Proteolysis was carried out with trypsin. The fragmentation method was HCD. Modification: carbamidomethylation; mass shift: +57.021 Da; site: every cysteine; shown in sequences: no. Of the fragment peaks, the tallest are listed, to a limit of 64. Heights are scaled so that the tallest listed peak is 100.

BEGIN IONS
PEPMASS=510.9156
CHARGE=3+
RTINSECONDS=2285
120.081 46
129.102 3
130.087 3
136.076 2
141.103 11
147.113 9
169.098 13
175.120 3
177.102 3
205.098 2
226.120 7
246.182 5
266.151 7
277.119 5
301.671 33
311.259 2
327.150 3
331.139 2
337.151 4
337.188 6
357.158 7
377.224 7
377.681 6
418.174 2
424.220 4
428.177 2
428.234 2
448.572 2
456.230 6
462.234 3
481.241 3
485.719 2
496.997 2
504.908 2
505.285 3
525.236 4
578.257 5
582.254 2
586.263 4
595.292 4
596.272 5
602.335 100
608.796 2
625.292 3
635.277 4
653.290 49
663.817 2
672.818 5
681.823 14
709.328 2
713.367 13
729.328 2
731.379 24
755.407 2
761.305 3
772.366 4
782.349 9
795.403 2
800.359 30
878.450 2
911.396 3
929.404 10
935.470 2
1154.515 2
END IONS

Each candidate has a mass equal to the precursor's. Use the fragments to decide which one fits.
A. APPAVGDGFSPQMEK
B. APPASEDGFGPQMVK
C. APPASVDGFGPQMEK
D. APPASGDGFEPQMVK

Answer: D
How many b and y ions does each candidate match? 5 for A, 13 for B, 6 for C and 20 for D.

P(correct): 0.95
Labelled peaks: imm F at 120.08, y_1-H2O at 129.10, y_1-NH3 at 130.09, a_2 at 141.10, y_1 at 147.11, b_2 at 169.10, int. GF-CO at 177.10, int. GF at 205.10, int. PQ at 226.12, y_2 at 246.18, b_3 at 266.15, int. FE at 277.12, y_5 2+ at 301.67, b_4 at 337.19, int. PQM at 357.16, y_3 at 377.22, b_5 at 424.22, int. PASGD at 428.18, int. PQMV at 456.23, b_6 at 481.24, prec-H2O 3+ at 504.91, y_4 at 505.29, int. PPASGD at 525.24, b_7-H2O at 578.26, b_7 at 596.27, y_5 at 602.34, a_8 at 625.29, b_8-H2O at 635.28, b_8 at 653.29, y_13-H2O 2+ at 672.82, y_13 2+ at 681.82, y_6-H2O at 713.37, y_6 at 731.38, a_9 at 772.37, b_9-H2O at 782.35, b_9 at 800.36, y_7 at 878.45, b_10-H2O at 911.40, b_10 at 929.40, y_8 at 935.47, b_12 at 1154.52